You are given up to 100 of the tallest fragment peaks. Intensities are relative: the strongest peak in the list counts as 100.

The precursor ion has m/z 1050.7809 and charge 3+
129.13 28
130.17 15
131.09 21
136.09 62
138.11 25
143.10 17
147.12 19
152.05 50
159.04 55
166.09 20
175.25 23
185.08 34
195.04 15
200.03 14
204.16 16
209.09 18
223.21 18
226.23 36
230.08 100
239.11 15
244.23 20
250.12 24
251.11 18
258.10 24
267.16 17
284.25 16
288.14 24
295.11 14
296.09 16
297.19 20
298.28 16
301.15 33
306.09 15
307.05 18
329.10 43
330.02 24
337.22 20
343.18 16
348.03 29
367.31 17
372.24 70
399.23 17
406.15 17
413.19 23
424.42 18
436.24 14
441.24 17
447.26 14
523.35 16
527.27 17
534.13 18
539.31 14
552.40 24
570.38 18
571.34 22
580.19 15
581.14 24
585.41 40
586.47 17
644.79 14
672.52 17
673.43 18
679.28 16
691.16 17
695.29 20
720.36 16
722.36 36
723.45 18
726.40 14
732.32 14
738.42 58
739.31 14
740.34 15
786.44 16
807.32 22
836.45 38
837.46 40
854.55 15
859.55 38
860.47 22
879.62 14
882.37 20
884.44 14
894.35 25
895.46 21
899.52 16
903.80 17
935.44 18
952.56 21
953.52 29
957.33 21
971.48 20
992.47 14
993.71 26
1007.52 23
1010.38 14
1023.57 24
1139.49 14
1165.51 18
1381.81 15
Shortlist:
#1 SAAVLEEHAQEDTAQETHLSS[Phospho]PAES[Phospho]PQK (tentative)
#2 SAAVLEEHAQEDTAQET[Phospho]HLSSPAES[Phospho]PQK (doubtful)
#3 SAAVLEEHAQEDTAQETHLS[Phospho]SPAES[Phospho]PQK (doubtful)
Same sequence; the site is what is uncertain.
Organism: Mus musculus
Measured neutral mass: 3149.321 Da
Peak identities for the first candidate:
147.12: y1+
138.11: y2++
372.24: y3+
539.31: y4+
739.31: y6+
993.71: y17++
159.04: b2+
230.08: b3+
329.10: b4+
571.34: b6+
837.46: b8+
1165.51: b11+
129.13: y1-H2O+
258.10: y2-NH3+
441.24: y4-H3PO4+
738.42: y7-H3PO4+
131.09: a2+
301.15: a4+
836.45: y7+ or y15-H3PO4++

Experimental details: Organism: Mus musculus. MS/MS acquired on Orbitrap Fusion Lumos. Fragments were measured at unit resolution, so match them within 0.5 m/z.